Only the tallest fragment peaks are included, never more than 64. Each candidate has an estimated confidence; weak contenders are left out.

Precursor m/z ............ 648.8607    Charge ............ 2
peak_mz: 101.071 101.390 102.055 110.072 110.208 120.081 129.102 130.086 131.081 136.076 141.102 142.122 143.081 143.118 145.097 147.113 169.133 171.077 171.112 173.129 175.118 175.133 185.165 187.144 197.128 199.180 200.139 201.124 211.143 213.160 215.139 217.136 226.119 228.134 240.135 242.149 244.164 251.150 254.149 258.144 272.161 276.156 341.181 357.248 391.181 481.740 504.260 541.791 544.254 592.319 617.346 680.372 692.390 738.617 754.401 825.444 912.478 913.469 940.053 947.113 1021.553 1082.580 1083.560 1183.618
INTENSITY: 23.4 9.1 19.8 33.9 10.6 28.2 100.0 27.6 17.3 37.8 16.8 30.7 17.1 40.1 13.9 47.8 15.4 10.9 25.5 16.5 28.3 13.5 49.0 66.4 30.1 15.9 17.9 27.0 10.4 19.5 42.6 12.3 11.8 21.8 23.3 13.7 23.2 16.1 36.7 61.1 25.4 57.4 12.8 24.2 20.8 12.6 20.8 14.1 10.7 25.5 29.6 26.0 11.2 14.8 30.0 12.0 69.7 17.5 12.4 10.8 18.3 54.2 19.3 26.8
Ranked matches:
- ITGLSAHLLDEK | 0.99
Modifications: none
Matched intensity: 63%
Bonds covered: 11 of 11
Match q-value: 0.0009
Protein match: ATP synthase, subunit C (HMP0721_0815, E6MFQ4)
Species: Pseudoramibacter alactolyticus
Order not shown by the fragments: none
Identified fragments:
- immonium E, 102.055
- immonium H, 110.072
- y1-H2O, 129.102
- y1-NH3, 130.086
- GL-CO internal, 143.118
- y1, 147.113
- GL internal, 171.112
- LS-CO internal, 173.129
- a2, 187.144
- b2-H2O, 197.128
- LS internal, 201.124
- b2, 215.139
- a3, 244.164
- HL internal, 251.150
- b3-H2O, 254.149
- y2-H2O, 258.144
- b3, 272.161
- y2, 276.156
- y3, 391.181
- y4, 504.260
- y10(2+), 541.791
- y11(2+), 592.319
- y5, 617.346
- b7, 680.372
- y6, 754.401
- y7, 825.444
- y8, 912.478
- b10, 1021.553
- y10, 1082.580
- y11, 1183.618

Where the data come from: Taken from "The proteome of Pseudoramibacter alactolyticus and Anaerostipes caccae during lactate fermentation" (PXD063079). The study's record names Anaerostipes caccae and Pseudoramibacter alactolyticus. Recorded for this sample: material: cells; time: mid-exponential phase. The digest was prepared with trypsin. Instrument: Q Exactive (fragmentation by HCD).